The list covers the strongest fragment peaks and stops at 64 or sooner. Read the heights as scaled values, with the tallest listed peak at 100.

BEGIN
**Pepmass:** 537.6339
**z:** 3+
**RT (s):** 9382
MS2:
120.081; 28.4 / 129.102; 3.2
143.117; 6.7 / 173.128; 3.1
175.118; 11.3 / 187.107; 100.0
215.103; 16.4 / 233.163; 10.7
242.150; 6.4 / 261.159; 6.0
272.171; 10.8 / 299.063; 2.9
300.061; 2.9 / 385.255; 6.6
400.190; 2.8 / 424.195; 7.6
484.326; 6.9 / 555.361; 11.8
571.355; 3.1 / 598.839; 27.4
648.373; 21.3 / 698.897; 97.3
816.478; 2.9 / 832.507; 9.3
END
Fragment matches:
175.118 y1
272.171 y2
385.255 y3
484.326 y4
555.361 y5
598.839 y11++
648.373 y12++
698.897 y13++
215.103 b2
187.107 a2
400.190 GRAD internal
Likeliest peptide: DVTVGRADIEAVLPR, very strong
Mods: none
Monoisotopic mass: 1609.8788 Da
Precursor error: +0.7 ppm
Share of listed intensity explained: 77%
Backbone bonds with an ion: 8 of 14
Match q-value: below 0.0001
Organism: Pseudomonas putida
Order taken from the database: D1-V2, G5-E10

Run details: The analysed material came from Pseudomonas putida KT2440. Sample details: strain: PaW85 (KT2440 isogenic); material: whole cells; genotype: wild type; medium: M9 glucose + casamino acids; time: mid-log phase. For digestion, trypsin was used. The experiment used LTQ Orbitrap XL as its mass spectrometer.